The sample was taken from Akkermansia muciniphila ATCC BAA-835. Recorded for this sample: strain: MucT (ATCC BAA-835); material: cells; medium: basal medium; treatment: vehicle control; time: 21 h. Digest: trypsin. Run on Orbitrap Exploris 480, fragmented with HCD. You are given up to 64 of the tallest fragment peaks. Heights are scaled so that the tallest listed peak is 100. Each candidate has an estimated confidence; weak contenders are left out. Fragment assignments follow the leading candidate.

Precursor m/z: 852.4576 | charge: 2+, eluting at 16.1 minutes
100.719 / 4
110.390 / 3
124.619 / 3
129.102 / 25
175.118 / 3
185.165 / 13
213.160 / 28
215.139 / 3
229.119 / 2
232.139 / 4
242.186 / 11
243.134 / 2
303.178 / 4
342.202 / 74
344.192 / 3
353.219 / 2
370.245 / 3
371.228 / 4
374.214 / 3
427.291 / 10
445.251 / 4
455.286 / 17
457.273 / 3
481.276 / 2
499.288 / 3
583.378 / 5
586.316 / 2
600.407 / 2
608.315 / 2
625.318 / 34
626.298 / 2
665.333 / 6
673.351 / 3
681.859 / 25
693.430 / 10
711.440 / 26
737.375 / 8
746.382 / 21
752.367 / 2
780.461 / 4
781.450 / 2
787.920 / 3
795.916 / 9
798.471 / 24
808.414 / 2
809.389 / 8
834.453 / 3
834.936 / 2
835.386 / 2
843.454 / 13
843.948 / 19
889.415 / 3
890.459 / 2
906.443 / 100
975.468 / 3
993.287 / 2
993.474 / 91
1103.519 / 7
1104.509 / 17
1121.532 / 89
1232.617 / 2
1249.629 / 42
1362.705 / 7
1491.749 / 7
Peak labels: 175.118 y1; 232.139 y2; 303.178 y3; 374.214 y4; 445.251 y5; 608.315 y6; 665.333 y7; 752.367 y8; 809.389 y9; 906.443 y10; 993.474 y11; 1121.532 y12; 1249.629 y13; 625.318 y13++; 1362.705 y14; 681.859 y14++; 1491.749 y15; 746.382 y15++; 795.916 y16++; 213.160 b2; 342.202 b3; 455.286 b4; 583.378 b5; 711.440 b6; 798.471 b7; 889.415 y10-NH3; 975.468 y11-H2O; 1103.519 y12-H2O; 1104.509 y12-NH3; 673.351 y14-NH3++; 737.375 y15-H2O++; 693.430 b6-H2O; 780.461 b7-H2O; 781.450 b7-NH3; 185.165 a2; 427.291 a4; 843.454 precursor-H2O++; 843.948 precursor-NH3++; 215.139 EI-CO internal; 229.119 VE internal; 242.186 IK internal; 243.134 EI internal; 344.192 KQS internal; 353.219 EIK-H2O internal; 370.245 IKQ internal; 371.228 EIK internal; 457.273 IKQS internal; 499.288 EIKQ internal
Peptide candidates:
1. IVEIKQSPGSGYAAAGR: 0.99
Chemical formula: C74H122N22O24; Theoretical neutral mass: 1702.9002 Da; Intensity explained: 93%; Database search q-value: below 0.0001; Organism: Akkermansia muciniphila